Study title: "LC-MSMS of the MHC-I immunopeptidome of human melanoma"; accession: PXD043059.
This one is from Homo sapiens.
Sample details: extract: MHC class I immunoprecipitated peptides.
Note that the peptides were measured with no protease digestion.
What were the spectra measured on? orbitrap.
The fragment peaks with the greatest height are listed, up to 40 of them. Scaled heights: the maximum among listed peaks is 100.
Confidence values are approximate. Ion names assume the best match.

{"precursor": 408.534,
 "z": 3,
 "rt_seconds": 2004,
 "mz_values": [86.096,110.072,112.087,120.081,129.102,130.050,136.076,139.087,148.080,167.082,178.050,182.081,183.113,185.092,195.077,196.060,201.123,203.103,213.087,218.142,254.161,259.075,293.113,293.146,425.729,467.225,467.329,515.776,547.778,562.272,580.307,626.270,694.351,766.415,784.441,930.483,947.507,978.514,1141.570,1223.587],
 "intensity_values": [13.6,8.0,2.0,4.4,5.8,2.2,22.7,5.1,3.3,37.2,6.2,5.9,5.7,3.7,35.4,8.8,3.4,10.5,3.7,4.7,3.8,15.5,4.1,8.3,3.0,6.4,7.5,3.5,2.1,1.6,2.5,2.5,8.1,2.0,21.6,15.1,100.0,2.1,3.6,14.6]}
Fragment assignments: 86.10 [Imm-L/I], 112.09 [Imm-R-NH3], 136.08 [Imm-Y], 182.08 [y1], 213.09 [b2-CH4SO], 254.16 [internal-PR], 259.08 [b2-H2O], 293.11 [y2-H2O], 425.73 [y6 2+], 467.23 [y3], 515.78 [y8-CH4SO 2+], 547.78 [y8 2+], 580.31 [y4], 626.27 [b5-H2O], 694.35 [y5], 930.48 [y7-NH3], 947.51 [y7], 978.51 [b8-CH4SO], 1223.59 [prec]
Plausible peptides:
- EM[Oxidation]PRNLREY (99%)
Modifications: oxidation on M2 | Molecular formula: C51H82N16O17S | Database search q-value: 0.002 | Protein match: Squalene monooxygenase (SQLE, Q14534) | Species: Homo sapiens | Neutral mass: 1222.580 Da